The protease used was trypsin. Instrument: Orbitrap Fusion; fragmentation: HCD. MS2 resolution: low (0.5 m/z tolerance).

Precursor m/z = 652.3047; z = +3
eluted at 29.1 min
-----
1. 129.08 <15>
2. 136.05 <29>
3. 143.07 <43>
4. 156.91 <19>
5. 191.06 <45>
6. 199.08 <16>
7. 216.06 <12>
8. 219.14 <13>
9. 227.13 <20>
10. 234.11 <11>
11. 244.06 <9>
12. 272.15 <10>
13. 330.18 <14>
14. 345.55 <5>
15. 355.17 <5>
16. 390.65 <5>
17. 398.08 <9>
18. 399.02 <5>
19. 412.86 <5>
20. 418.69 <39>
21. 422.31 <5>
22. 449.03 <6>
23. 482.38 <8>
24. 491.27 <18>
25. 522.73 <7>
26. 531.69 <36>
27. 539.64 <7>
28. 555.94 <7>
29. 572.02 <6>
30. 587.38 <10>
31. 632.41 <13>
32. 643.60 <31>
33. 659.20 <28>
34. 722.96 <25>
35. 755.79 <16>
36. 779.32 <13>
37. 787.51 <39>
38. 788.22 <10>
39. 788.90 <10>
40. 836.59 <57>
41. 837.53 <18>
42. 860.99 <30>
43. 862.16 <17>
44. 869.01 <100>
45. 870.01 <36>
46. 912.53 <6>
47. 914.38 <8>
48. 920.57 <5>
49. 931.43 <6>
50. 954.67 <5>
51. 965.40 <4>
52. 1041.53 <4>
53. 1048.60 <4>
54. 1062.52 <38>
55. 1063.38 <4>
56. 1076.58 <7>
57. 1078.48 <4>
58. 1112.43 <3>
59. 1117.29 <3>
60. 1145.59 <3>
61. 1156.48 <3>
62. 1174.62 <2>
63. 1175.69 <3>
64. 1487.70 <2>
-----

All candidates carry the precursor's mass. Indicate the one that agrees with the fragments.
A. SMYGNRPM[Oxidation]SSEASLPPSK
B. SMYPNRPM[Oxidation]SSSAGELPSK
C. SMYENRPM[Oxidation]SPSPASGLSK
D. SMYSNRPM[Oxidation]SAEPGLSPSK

C, peptide SMYENRPM[Oxidation]SPSPASGLSK. The b and y ions that match come to 6 for A, 6 for B, 14 for C and 8 for D.

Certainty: near certain
Peak annotations:
- 129.08: y(1)-H2O
- 136.05: imm(Y)
- 191.06: a(2)
- 216.06: y(2)-H2O
- 219.14: b(2)
- 234.11: y(2)
- 330.18: y(3)-NH3 or y(7)++
- 422.31: y(9)++
- 482.38: y(14)+++
- 491.27: y(5)
- 539.64: y(11)++
- 659.20: y(7)
- 722.96: y(14)++
- 787.51: y(15)++
- 869.01: y(16)++
- 912.53: y(10)-H2O
- 1112.43: b(9)
- 1156.48: y(12)-H2O
- 1174.62: y(12)